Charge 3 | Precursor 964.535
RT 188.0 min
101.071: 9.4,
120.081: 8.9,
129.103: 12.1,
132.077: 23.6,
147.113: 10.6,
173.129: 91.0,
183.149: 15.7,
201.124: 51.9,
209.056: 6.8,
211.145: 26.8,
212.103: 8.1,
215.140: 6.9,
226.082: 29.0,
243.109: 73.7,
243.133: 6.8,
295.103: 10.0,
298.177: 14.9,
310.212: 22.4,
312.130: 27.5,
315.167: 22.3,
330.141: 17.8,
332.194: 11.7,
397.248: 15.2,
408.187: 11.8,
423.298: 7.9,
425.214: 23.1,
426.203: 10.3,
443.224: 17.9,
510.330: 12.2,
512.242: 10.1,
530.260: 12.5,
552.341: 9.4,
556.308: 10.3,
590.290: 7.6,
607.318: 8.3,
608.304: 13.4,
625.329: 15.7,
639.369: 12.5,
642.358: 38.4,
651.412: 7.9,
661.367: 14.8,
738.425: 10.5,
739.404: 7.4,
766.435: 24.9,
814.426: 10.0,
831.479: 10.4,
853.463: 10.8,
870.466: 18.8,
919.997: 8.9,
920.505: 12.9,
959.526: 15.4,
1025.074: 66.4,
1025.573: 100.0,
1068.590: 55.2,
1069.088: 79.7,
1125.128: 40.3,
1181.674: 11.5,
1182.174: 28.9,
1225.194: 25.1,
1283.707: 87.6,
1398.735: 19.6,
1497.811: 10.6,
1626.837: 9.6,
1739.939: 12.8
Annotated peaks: 147.113 [y1 +K] | 661.367 [y5] | 831.479 [y7 +AV] | 959.526 [y8 +Q] | 1283.707 [y11 +PNI] | 642.358 [y11 2+] | 1398.735 [y12 +D] | 1497.811 [y13 +V] | 1626.837 [y14 +E] | 1739.939 [y15 +L] | 870.466 [y15 2+] | 919.997 [y16 2+ +V] | 1025.074 [y18 2+ +PL] | 1068.590 [y19 2+ +S] | 1125.128 [y20 2+ +L] | 1181.674 [y21 2+ +L] | 1225.194 [y22 2+ +S] | 201.124 [b2 +TV] | 315.167 [b3 +N] | 443.224 [b4 +Q] | 530.260 [b5 +S] | 129.103 [y1-H2O] | 425.214 [b4-H2O] | 426.203 [b4-NH3] | 512.242 [b5-H2O] | 625.329 [b6-H2O] | 738.425 [b7-H2O] | 739.404 [b7-NH3] | 173.129 [a2] | 183.149 [internal PL-CO] | 211.145 [internal PL] | 212.103 [internal PN] | 215.140 [internal LE-CO] | 243.109 [internal NQ] | 243.133 [internal LE] | 298.177 [internal LSP] | 310.212 [internal PLV] | 312.130 [internal NQS-H2O] | 330.141 [internal NQS] | 397.248 [internal SPLV] | 423.298 [internal PLVL] | 552.341 [internal PLVLE] | 651.412 [internal PLVLEV] | 101.071 [imm Q] | 920.505 [y16 2+ iso1] | 1025.573 [y18 2+ iso1] | 1069.088 [y19 2+ iso1] | 1182.174 [y21 2+ iso1]
Likeliest peptide: TVNQSLLSPLVLEVDPNIQAVRTQEK (99%)
Modified residues: none | Chemical formula: C126H215N35O42 | Monoisotopic mass: 2890.5764 Da | Intensity explained: 85% | Bonds covered: 17 of 25 | Source protein: Keratin, type II cytoskeletal 8 (KRT8, P05787) | Residues: 67-92 | Observed mass: 2890.583 Da | Order not shown by the fragments: T1-V2, P9-L10, P16-I18, A20-V21, R22-E25

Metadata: The biological material was derived from Homo sapiens. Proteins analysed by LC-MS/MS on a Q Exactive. Experimental condition: method: Q Exactive, LC-MS/MS. Fragmentation was done with HCD.